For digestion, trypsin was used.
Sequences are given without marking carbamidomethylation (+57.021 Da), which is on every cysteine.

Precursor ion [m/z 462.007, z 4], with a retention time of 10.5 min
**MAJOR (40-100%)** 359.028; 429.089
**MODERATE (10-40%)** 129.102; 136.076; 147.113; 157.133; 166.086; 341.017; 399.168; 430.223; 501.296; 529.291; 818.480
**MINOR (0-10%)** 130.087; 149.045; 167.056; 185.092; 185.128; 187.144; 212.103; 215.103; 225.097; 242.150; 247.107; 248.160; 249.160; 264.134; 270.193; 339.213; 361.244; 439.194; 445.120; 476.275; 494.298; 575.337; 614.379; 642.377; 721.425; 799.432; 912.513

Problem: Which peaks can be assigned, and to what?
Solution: y1 = 147.113; y2 = 248.160; y3 = 361.244; y4 = 476.275; y5 = 575.337; y7 = 799.432; y8 = 912.513; b2 = 270.193; b3 = 430.223; b4 = 529.291; b5 = 642.377; y1-H2O = 129.102; y1-NH3 = 130.087; a4 = 501.296; a5 = 614.379; int SHVD = 439.194; Imm-Y = 136.076

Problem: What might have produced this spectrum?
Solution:
1. RLCVLQYLSHVDITK	almost certain

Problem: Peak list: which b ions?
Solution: b2, b3, b4 and b5.

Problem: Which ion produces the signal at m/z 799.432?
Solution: The peak at m/z 799.432 is y7: the last 7 residues (SHVDITK), charge 1+.